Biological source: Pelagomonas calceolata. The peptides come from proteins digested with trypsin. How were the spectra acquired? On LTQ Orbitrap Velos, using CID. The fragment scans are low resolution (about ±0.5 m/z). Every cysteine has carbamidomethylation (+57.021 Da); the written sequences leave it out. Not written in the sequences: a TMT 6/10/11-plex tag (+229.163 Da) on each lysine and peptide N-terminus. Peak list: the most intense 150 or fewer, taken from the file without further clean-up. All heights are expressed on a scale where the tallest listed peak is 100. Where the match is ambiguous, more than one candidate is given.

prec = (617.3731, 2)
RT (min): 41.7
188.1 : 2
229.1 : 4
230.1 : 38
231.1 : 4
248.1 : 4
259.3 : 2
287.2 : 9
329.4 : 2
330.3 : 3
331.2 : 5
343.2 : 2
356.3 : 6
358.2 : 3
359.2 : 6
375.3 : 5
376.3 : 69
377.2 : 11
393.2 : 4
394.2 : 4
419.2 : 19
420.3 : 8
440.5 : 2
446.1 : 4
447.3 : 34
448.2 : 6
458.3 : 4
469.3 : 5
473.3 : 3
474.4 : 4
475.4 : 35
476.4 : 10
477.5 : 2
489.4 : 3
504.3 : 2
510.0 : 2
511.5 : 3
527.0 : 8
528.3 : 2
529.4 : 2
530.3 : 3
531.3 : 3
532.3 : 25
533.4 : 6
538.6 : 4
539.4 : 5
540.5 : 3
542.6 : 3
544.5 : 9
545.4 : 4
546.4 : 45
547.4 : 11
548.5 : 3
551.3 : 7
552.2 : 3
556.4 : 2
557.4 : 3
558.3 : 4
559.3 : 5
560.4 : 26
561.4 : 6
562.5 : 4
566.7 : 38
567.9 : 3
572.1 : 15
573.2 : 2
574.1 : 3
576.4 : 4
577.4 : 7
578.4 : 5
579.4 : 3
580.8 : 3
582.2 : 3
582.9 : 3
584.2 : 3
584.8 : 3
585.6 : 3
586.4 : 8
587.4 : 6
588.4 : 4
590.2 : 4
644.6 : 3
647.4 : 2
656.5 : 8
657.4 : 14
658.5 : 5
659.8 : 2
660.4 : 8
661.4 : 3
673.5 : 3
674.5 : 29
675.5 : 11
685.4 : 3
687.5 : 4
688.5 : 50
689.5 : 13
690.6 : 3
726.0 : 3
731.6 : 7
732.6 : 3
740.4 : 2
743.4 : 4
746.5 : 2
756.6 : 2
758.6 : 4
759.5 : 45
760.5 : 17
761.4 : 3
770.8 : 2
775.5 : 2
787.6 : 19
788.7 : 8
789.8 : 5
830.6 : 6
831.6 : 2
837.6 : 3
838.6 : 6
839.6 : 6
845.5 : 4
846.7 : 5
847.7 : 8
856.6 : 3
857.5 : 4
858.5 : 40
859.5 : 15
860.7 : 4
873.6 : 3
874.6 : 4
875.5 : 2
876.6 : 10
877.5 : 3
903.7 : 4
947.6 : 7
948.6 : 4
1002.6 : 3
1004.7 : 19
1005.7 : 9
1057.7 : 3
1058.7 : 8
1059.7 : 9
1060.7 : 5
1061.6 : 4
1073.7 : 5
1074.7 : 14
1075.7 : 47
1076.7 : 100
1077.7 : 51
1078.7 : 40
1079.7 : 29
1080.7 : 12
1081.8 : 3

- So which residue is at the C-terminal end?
  K, that is, lysine.

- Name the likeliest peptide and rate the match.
  GCLQAVK
How sure: very high

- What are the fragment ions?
  376.3 y1; 475.4 y2; 546.4 y3; 674.5 y4; 787.6 y5; 947.6 y6; 287.2 b1; 447.3 b2; 560.4 b3; 688.5 b4; 759.5 b5; 858.5 b6; 657.4 y4-17; 259.3 a1; 419.2 a2; 532.3 a3; 660.4 a4; 377.2 y1 M+1; 448.2 b2 M+1; 476.4 y2 M+1; 547.4 y3 M+1; 561.4 b3 M+1; 658.5 y4-17 M+1; 675.5 y4 M+1; 689.5 b4 M+1; 760.5 b5 M+1; 788.7 y5 M+1; 859.5 b6 M+1; 948.6 y6 M+1

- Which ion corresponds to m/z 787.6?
  mz=787.6; ion=y5; description=the last 5 residues (LQAVK), charge 1+

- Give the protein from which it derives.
  phosphopyruvate hydratase (PCAL00307_LOCUS10991, A0A7S4E7G4), residues 95 to 101.

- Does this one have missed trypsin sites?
  The peptide contains none.